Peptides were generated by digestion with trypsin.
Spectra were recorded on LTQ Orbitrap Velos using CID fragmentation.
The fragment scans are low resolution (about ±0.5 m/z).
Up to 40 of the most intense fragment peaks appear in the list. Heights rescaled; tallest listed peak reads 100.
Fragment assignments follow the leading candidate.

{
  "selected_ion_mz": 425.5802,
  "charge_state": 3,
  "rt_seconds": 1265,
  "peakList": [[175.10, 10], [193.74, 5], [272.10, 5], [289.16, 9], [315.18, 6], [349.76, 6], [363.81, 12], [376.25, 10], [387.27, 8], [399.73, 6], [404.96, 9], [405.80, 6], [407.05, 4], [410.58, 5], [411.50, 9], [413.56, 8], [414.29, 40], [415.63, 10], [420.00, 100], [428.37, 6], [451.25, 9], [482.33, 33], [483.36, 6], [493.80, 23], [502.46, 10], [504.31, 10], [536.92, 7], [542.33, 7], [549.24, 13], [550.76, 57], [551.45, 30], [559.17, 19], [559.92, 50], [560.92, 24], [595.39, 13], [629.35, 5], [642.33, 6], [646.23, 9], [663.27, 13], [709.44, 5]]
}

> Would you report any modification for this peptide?
Yep: a TMT 6/10/11-plex tag on the N-terminus.

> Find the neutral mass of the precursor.
By the relation M = (m/z − 1.00728) × 3, M is 1273.719 Da.

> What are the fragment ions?
* 175.10 = y1 +R
* 289.16 = y2 +N
* 549.24 = y4 +EM
* 663.27 = y5 +N
* 193.74 = b1(2+) +[TMT6plex]-R
* 363.81 = b4(2+) +LLN
* 428.37 = b5(2+) +E
* 493.80 = b6(2+) +M
* 550.76 = b7(2+) +N
* 272.10 = y2-NH3
* 646.23 = y5-NH3
* 482.33 = b2-NH3
* 595.39 = b3-NH3
* 709.44 = b4-NH3
* 483.36 = b2-NH3 M+1

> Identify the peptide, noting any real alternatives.
[TMT6plex]-RLLNEMNR
How sure: 0.99

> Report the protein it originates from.
Dipeptidase 1 (Dpep1, P31428), residues 198 to 205.

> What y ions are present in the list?
y1, y2, y4 and y5.